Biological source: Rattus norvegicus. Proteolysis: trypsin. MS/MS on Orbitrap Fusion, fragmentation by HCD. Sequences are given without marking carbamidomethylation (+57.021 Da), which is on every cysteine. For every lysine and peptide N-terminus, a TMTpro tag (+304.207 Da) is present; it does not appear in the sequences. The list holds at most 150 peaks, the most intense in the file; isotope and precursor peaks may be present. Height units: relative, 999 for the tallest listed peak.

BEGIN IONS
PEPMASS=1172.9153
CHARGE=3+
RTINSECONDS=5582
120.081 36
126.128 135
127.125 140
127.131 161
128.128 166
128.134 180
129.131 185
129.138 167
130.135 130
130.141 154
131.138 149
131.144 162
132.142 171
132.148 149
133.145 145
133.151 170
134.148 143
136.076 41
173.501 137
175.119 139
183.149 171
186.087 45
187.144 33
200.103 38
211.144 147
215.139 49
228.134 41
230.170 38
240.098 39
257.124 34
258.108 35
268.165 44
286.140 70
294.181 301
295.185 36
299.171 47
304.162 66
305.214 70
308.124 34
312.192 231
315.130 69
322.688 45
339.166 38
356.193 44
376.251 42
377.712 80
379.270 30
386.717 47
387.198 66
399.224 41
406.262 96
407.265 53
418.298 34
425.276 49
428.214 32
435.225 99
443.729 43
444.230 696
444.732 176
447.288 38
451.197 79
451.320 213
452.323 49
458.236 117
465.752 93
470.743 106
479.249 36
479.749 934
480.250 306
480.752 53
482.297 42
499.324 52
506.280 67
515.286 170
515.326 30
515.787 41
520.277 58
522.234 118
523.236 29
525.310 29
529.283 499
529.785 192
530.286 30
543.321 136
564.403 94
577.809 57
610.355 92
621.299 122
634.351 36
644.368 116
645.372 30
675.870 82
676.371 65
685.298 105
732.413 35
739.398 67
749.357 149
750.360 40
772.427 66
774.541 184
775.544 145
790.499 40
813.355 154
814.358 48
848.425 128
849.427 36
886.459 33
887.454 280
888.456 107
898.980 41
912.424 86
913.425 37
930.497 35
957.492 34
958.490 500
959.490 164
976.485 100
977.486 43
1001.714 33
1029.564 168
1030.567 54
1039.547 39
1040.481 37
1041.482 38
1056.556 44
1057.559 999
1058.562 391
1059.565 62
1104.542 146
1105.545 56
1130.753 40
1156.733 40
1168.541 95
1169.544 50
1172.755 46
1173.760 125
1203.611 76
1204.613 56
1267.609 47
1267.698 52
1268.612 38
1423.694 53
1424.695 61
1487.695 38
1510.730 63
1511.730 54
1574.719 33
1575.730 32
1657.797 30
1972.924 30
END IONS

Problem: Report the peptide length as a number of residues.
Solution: 28 residues long.

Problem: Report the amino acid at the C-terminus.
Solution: Arginine, written R.

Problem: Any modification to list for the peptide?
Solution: Yes, it is modified: oxidation on M26.

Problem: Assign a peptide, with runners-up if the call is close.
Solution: THTQDAVPLTLGQEFSGYVQQVQYAM(ox)ER
Reliability: secure

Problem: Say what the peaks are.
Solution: 120.081 = imm. F | 126.128 = tag reporter | 127.125 = tag reporter | 127.131 = tag reporter | 128.128 = tag reporter | 128.134 = tag reporter | 129.131 = tag reporter | 129.138 = tag reporter | 130.135 = tag reporter | 130.141 = tag reporter | 131.138 = tag reporter | 131.144 = tag reporter | 132.142 = tag reporter | 132.148 = tag reporter | 133.145 = tag reporter | 133.151 = tag reporter | 134.148 = tag reporter | 136.076 = imm. Y | 175.119 = y(1) | 183.149 = int(PL-CO) | 186.087 = int(GQ) | 187.144 = int(LT-CO) | 211.144 = int(PL) | 215.139 = int(LT) | 228.134 = int(VQ) | 240.098 = int(QE-H2O) | 257.124 = int(QQ) | 258.108 = int(QE) | 268.165 = int(AVP) | 286.140 = int(DAV) | 294.181 = int(PLT-H2O) | 295.185 = int(PLT-H2O) iso1 | 299.171 = int(LGQ) | 304.162 = y(2) | 305.214 = intact tag | 308.124 = int(SGY) | 312.192 = int(PLT) | 315.130 = int(QDA) | 322.688 = b(3)²⁺ | 356.193 = int(VQQ) | 377.712 = b(4)-H2O²⁺ | 386.717 = b(4)²⁺ | 387.198 = y(3)-CH4SO | 406.262 = b(1) | 407.265 = b(1) iso1 | 425.276 = int(PLTL) | 428.214 = int(LGQE) | 435.225 = b(5)-H2O²⁺ | 444.230 = b(5)²⁺ | 444.732 = b(5)²⁺ iso1 | 451.197 = y(3) | 458.236 = y(4)-CH4SO | 470.743 = b(6)-H2O²⁺ | 479.749 = b(6)²⁺ | 480.250 = b(6)²⁺ iso1 | 480.752 = b(6)²⁺ iso2 | 482.297 = int(PLTLG) | 515.326 = a(2) | 520.277 = b(7)-H2O²⁺ | 522.234 = y(4) | 523.236 = y(4) iso1 | 525.310 = b(2)-H2O | 529.283 = b(7)²⁺ | 529.785 = b(7)²⁺ iso1 | 530.286 = b(7)²⁺ iso2 | 543.321 = b(2) | 577.809 = b(8)²⁺ | 610.355 = int(PLTLGQ) | 621.299 = y(5)-CH4SO | 634.351 = b(9)²⁺ | 644.368 = b(3) | 645.372 = b(3) iso1 | 675.870 = b(10)-H2O²⁺ | 676.371 = b(10)-H2O²⁺ iso1 | 685.298 = y(5) | 732.413 = b(11)-H2O²⁺ | 749.357 = y(6)-CH4SO | 750.360 = y(6)-CH4SO iso1 | 772.427 = b(4) | 813.355 = y(6) | 814.358 = y(6) iso1 | 848.425 = y(7)-CH4SO | 849.427 = y(7)-CH4SO iso1 | 887.454 = b(5) | 888.456 = b(5) iso1 | 912.424 = y(7) | 913.425 = y(7) iso1 | 930.497 = a(6) | 958.490 = b(6) | 959.490 = b(6) iso1 | 976.485 = y(8)-CH4SO | 977.486 = y(8)-CH4SO iso1 | 1029.564 = a(7) | 1030.567 = a(7) iso1 | 1039.547 = b(7)-H2O | 1040.481 = y(8) | 1041.482 = y(8) iso1 | 1057.559 = b(7) | 1058.562 = b(7) iso1 | 1059.565 = b(7) iso2 | 1104.542 = y(9)-CH4SO | 1105.545 = y(9)-CH4SO iso1 | 1168.541 = y(9) | 1169.544 = y(9) iso1 | 1203.611 = y(10)-CH4SO | 1204.613 = y(10)-CH4SO iso1 | 1267.609 = y(10) | 1267.698 = b(9) | 1268.612 = y(10) iso1 | 1423.694 = y(12)-CH4SO | 1424.695 = y(12)-CH4SO iso1 | 1487.695 = y(12) | 1510.730 = y(13)-CH4SO | 1511.730 = y(13)-CH4SO iso1 | 1574.719 = y(13) | 1575.730 = y(13) iso1 | 1657.797 = y(14)-CH4SO

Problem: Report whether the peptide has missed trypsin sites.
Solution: No missed sites.

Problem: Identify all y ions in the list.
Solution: y1, y2, y3, y4, y5, y6, y7, y8, y9, y10, y12 and y13.